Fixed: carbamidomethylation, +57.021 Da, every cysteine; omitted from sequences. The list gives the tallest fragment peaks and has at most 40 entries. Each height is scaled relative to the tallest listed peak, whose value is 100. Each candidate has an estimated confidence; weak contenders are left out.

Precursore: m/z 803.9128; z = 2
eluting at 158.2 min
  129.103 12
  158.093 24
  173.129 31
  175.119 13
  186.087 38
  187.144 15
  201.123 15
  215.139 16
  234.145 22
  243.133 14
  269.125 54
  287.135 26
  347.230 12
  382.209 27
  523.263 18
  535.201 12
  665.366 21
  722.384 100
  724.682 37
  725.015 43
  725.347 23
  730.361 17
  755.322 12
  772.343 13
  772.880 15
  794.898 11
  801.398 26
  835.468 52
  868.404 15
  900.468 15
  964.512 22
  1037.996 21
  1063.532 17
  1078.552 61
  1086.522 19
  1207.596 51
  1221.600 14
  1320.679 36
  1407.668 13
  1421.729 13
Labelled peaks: 234.145 (y2) | 347.230 (y3) | 665.366 (y7) | 722.384 (y8) | 835.468 (y9) | 964.512 (y10) | 1078.552 (y11) | 1207.596 (y12) | 1320.679 (y13) | 1421.729 (y14) | 186.087 (b2) | 287.135 (b3) | 772.343 (b7) | 129.103 (y1-H2O) | 269.125 (b3-H2O) | 382.209 (b4-H2O) | 755.322 (b7-NH3) | 868.404 (b8-NH3) | 158.093 (a2) | 794.898 (parent-H2O(2+)) | 173.129 (int. LS-CO) | 187.144 (int. TL-CO) | 201.123 (int. LS) | 215.139 (int. TL) | 243.133 (int. LE)
Candidate peptides:
- NATLENEIGGGGFLSK | 99%
Modifications: none
Explained intensity: 70%
Neutral mass: 1605.811 Da
Order taken from the database: N1-A2, G10-F13, S15-K16

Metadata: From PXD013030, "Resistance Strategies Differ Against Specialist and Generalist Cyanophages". Experimental condition: organism: Synechococcus; treatment: cyanophage infection. The proteins were cleaved with trypsin. For these measurements the instrument was Q Exactive and fragmentation was done by HCD.